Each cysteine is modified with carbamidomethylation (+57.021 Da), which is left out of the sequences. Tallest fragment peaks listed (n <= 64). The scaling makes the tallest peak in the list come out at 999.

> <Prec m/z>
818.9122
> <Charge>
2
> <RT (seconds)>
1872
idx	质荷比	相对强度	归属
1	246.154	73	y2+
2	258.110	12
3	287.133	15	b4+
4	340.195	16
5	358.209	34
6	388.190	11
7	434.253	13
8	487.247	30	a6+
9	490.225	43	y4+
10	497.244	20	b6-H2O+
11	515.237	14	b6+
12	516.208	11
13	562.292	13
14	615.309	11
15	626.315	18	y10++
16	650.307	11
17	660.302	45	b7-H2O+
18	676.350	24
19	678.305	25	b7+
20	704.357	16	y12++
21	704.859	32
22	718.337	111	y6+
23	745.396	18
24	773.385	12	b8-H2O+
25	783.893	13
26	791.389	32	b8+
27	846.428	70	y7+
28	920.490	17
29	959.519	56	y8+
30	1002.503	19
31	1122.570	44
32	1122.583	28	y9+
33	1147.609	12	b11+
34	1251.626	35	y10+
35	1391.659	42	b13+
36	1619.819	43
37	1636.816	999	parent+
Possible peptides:
* AGTGVEYLKLDEDAR, 0.99
PTMs: none
Chemical formula: C70H113N19O26
Error: -0.3 ppm
Backbone bonds with an ion: 9 of 14
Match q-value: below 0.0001
Protein match: Phosphoenolpyruvate carboxylase (ppc, Q9A871)
Protein positions: 431-445
Species: Caulobacter vibrioides
Order taken from the database: A1-T3, L10-D11, E12-D13, A14-R15

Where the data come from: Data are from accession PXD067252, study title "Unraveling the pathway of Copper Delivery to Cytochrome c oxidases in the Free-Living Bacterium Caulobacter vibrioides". The sample under study is from Caulobacter vibrioides NA1000. The sample: strain: NA1000; material: whole cells. Cleavage enzyme: trypsin. Tandem mass spectra were obtained on timsTOF Pro.